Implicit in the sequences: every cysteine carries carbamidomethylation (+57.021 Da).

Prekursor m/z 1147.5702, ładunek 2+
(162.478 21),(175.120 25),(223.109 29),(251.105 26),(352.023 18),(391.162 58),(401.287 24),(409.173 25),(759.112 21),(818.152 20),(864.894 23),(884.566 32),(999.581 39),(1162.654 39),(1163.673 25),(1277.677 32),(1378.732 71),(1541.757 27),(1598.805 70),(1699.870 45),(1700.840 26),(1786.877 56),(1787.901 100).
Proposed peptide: SYGTVSTGYTDYDLEQIILR 0.99
Formula: C102H156N24O36; Backbone bonds with an ion: 13 of 19; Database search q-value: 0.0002; Peptide ends: one end was not made by the enzyme; Order not shown by the fragments: S1-Y2, G3-T4, L14-I17
Marked peaks:
(162.478 21) ?,(175.120 25) y1,(223.109 29) a2,(251.105 26) b2,(352.023 18) ?,(391.162 58) b4-18,(401.287 24) y3,(409.173 25) b4,(759.112 21) ?,(818.152 20) ?,(864.894 23) ?,(884.566 32) y7,(999.581 39) y8,(1162.654 39) y9,(1163.673 25) ?,(1277.677 32) y10,(1378.732 71) y11,(1541.757 27) y12,(1598.805 70) y13,(1699.870 45) y14,(1700.840 26) ?,(1786.877 56) y15,(1787.901 100) ?.

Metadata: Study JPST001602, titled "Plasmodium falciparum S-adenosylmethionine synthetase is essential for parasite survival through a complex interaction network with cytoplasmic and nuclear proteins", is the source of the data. Digested with trypsin. Fragmentation was carried out by HCD.